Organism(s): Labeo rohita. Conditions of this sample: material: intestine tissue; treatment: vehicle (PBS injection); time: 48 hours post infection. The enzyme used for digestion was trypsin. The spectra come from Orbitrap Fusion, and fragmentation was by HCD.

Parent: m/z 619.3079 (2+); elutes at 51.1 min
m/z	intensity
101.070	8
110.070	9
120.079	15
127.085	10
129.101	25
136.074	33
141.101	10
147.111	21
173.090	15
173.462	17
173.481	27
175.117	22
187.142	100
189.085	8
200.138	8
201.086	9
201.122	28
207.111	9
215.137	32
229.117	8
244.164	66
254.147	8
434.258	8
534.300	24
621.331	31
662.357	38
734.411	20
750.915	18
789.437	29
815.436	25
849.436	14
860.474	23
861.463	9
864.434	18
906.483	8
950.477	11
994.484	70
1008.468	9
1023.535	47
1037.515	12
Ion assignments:
* 175.117 = y1
* 534.300 = y4
* 621.331 = y5
* 734.411 = y6
* 849.436 = y7
* 950.477 = y8
* 1037.515 = y9
* 201.086 = b2
* 173.090 = a2
* 136.074 = Y immonium
Peptide call: EASTDLSPYVR
Chance of being right: 0.99
Mods: none | Molecular formula: C53H84N14O20 | Calculated monoisotopic mass: 1236.5986 Da | Precursor mass error: +2.1 ppm | Intensity explained: 21% | Cleavages seen: 7 of 10 | Precursor neutral mass: 1236.601 Da | Residues the ladder does not order: E1-A2, P8-V10
Probably mixed in: TIYAGNALSTVK [z=2] - y1 147.111, b2 215.137, y4 434.258, y8 789.437, y9 860.474, y10 1023.535